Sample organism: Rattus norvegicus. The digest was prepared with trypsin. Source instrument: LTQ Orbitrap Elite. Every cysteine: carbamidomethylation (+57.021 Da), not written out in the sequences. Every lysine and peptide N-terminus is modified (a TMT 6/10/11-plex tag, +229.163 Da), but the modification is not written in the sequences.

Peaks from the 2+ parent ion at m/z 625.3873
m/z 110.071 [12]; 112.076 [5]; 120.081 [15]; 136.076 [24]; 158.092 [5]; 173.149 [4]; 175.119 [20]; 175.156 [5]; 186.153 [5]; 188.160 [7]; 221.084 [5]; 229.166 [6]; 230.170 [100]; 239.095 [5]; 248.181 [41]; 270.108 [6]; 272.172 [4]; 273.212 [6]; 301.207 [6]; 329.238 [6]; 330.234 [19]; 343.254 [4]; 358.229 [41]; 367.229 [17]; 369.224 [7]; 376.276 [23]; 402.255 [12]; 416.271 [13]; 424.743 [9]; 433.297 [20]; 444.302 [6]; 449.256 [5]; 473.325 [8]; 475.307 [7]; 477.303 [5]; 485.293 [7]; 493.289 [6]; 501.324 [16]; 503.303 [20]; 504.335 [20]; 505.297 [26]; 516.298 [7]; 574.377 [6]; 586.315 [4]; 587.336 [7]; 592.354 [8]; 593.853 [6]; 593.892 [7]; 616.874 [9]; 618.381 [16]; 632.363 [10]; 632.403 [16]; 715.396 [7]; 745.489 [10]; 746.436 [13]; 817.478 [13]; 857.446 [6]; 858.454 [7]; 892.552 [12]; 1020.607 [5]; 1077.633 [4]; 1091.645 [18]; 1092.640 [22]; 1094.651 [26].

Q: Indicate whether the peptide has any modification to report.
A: No modification to report.

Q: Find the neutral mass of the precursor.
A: 1248.760 Da, obtained as 2 × (m/z − 1.00728).

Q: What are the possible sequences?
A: QFLQAGK (0.99)

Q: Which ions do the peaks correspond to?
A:
| m/z | ion |
|---|---|
| 120.08 | imm F |
| 230.17 | cleaved tag |
| 330.23 | a1 |
| 358.23 | b1 |
| 376.28 | y1 |
| 416.27 | y2-NH3 |
| 433.30 | y2 |
| 477.30 | a2 |
| 504.34 | y3 |
| 505.30 | b2 |
| 616.87 | p-NH3^2 |
| 618.38 | b3 |
| 746.44 | b4 |
| 817.48 | b5 |
| 892.55 | y6 |

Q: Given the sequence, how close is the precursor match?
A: The computed m/z is 625.3871; the error is therefore +0.4 ppm.

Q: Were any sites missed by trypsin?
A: No site was missed.

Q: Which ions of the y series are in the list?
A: y1, y2, y3 and y6.

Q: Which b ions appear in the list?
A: b1, b2, b3, b4 and b5.